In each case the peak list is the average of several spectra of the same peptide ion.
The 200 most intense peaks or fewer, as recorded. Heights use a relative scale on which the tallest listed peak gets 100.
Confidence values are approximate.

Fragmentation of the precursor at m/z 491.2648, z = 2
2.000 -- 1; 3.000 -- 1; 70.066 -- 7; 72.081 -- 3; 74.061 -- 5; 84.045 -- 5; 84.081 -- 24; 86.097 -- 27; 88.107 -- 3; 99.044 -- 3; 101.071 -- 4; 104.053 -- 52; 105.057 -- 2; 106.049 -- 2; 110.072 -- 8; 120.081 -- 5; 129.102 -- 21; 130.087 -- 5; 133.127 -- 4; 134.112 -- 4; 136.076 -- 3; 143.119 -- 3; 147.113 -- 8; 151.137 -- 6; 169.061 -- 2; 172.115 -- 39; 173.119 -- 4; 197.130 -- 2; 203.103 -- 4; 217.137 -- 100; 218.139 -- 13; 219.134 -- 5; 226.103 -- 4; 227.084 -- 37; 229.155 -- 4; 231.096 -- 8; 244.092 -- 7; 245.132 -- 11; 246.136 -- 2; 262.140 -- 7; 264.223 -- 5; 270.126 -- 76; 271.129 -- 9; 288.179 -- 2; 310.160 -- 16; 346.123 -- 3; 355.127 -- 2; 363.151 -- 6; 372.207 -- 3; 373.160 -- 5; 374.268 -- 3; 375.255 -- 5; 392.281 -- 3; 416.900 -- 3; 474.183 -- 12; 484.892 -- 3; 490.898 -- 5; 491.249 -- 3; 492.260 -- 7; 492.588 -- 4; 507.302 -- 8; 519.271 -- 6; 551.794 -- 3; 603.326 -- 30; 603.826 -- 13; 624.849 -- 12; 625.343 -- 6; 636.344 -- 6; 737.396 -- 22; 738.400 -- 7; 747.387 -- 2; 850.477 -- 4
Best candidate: MLTEDQIK(+4.03)
Probability: 99%
Modifications: a SILAC label on K8
Elemental formula: C41H68[2H]4N10O15S
Explained intensity: 44%
Bond coverage: 7 of 7
Residues whose order the peaks leave open: none
Peak assignments:
74.061: imm T
84.045: imm E-H2O
86.097: imm L/I
101.071: imm Q
104.053: imm M
105.057: imm M iso1
133.127: y1-H2O
134.112: y1-NH3
151.137: y1
217.137: a2
218.139: a2 iso1
245.132: b2
246.136: b2 iso1
264.223: y2
310.160: y5-NH3^2
346.123: int. TED
374.268: y3-H2O
375.255: y3-NH3
392.281: y3
474.183: int. TEDQ
507.302: y4
636.344: y5
737.396: y6
738.400: y6 iso1
850.477: y7

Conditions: Source organism: Escherichia coli. Fragmentation was done with HCD.